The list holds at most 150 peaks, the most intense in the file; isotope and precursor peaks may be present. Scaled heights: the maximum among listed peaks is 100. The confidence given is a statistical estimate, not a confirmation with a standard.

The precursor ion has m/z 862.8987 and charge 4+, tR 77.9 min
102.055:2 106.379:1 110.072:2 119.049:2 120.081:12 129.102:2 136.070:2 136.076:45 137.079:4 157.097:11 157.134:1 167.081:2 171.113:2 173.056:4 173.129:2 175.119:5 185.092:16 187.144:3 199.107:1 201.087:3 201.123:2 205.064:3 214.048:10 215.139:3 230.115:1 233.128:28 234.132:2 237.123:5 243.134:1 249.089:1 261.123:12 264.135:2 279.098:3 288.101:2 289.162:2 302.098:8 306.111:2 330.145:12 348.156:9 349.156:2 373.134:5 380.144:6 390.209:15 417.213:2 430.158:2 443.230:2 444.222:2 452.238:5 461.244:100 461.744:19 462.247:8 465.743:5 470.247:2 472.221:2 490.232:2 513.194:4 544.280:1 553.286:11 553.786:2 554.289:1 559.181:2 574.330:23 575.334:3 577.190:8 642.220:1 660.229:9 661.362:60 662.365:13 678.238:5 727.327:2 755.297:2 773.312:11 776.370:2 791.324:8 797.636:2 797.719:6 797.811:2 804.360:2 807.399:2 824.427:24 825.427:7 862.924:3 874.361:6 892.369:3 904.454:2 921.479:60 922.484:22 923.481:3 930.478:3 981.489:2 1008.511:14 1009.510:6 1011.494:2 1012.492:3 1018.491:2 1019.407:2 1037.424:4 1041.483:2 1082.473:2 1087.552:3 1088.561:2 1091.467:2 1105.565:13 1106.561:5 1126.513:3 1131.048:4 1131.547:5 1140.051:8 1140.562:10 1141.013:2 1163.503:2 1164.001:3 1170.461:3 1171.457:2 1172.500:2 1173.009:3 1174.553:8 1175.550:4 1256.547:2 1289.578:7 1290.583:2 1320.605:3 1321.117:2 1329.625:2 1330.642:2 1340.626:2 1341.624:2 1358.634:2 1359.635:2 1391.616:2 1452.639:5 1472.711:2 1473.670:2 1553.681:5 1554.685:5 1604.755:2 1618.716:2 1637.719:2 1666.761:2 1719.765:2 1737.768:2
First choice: DGEAGM[Oxidation]TLTYDPTTAALHN[Deamidated]GFYPSPYSIATNR
Estimated confidence: probable
Other possibilities: none
Error: +2.7 ppm | Precursor neutral mass: 3447.566 Da
What each peak is: y4+ (461.244), y6+ (661.362), y8+ (921.479), imm Y (136.076), int YP-CO (233.128), y7+ (824.427), y5+ (574.330), y8+ isotope (922.484), int PS (185.092), y3+ (390.209), y9+ (1008.511), y6+ isotope (662.365), y10+ (1105.565), imm F (120.081), int YPS-H2O (330.145), int YP (261.123), int PS-CO (157.097), b8-H2O+ (773.312), y10++ (553.286), y21++ isotope (1140.562), b7-H2O+ (660.229), int YPS (348.156), y4+ isotope (462.247), b8+ (791.324), b3+ (302.098), y21++ (1140.051), b6+ (577.190), y7+ isotope (825.427), y9+ isotope (1009.510), b9-H2O+ (874.361), int TYD (380.144), y10+ isotope (1106.561), y8-H2O++ (452.238), y1+ (175.119), y21-H2O++ isotope (1131.547), b7+ (678.238), b4+ (373.134), b6-CH4SO+ (513.194), y21-H2O++ (1131.048), imm Y isotope (137.079), b2+ (173.056), b10-H2O+ (1037.424), int TL (215.139), b9+ (892.369), b22-H2O++ isotope (1164.001), y5+ isotope (575.334), b11+ (1170.461), int YD (279.098), y10-H2O+ (1087.552), int TL-CO (187.144), int GM[Oxidation] (205.064), int EA (201.087), y8+ 2nd isotope (923.481), b22++ isotope (1173.009), y4-H2O+ (443.230), b6-H2O+ (559.181), int YP-CO isotope (234.132), int PS-H2O (167.081), imm E (102.055), y8-NH3+ (904.454), b22++ (1172.500), y10++ isotope (553.786), y7-NH3+ (807.399), y24++ (1329.625), b22-H2O++ (1163.503), int GM[Oxidation]T-H2O (288.101), y18-H2O++ (981.489), y2+ (289.162), int GM[Oxidation]T (306.111), int SI-CO (173.129), b11+ isotope (1171.457), b31++ (1637.719), y10-H2O+ isotope (1088.561), b8-CH4SO+ (727.327), imm H (110.072), b5+ (430.158), int SI (201.123), y13+ (1472.711), int PT-CO (171.113), b21-NH3++ (1082.473), int YPS isotope (349.156), y4-NH3+ (444.222), y10++ 2nd isotope (554.289), y10-H2O++ (544.280), int M[Oxidation]T (249.089), int PT (199.107)

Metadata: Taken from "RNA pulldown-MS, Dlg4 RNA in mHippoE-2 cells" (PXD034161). The sample was sourced from Mus musculus. Sample details: strain: mHippoE-2; material: hippocampal cell line lysate; extract: RNA pulldown, streptavidin-agarose, biotin elution. For digestion, trypsin was used. MS instrument: Q Exactive HF.